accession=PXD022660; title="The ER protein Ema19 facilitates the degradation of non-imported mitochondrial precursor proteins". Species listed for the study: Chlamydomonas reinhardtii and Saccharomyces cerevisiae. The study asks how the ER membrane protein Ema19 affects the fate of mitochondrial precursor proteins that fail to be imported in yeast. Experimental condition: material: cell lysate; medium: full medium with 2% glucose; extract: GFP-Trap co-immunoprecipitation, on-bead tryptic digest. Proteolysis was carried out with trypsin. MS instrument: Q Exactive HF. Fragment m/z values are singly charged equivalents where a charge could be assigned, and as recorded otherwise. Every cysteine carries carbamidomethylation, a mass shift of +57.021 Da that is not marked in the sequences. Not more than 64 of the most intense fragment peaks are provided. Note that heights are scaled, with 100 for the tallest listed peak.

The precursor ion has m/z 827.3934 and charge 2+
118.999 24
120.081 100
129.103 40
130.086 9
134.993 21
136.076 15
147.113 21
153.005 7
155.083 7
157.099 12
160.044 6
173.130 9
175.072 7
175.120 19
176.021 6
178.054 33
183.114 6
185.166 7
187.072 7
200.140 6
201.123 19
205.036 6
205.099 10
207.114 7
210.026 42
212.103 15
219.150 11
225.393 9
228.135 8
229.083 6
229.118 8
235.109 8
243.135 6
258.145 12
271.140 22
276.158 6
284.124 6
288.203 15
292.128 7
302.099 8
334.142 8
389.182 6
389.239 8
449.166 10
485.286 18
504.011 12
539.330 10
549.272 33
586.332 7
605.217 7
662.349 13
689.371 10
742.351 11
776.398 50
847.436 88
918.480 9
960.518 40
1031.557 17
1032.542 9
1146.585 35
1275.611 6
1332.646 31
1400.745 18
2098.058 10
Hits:
1. SSFGEDALANLCIEK (99%)
Mass error: +0.4 ppm | Backbone bonds with an ion: 12 of 14 | Observed mass: 1652.772 Da | Stretches of unproven order: G4-E5
Ions assigned: 120.081 imm(F) | 129.103 y1-H2O | 130.086 y1-NH3 | 147.113 y1 | 175.072 b2 | 187.072 internal-GE | 200.140 internal-NL-CO | 205.099 internal-FG | 207.114 internal-SF-CO | 228.135 internal-NL | 235.109 internal-SF | 243.135 internal-IE | 258.145 y2-H2O | 276.158 y2 | 292.128 internal-SFG | 302.099 internal-GED | 334.142 internal-FGE | 389.239 y3 | 449.166 internal-FGED | 549.272 y4 | 605.217 b6-H2O | 662.349 y5 | 776.398 y6 | 847.436 y7 | 960.518 y8 | 1031.557 y9 | 1146.585 y10 | 1332.646 y12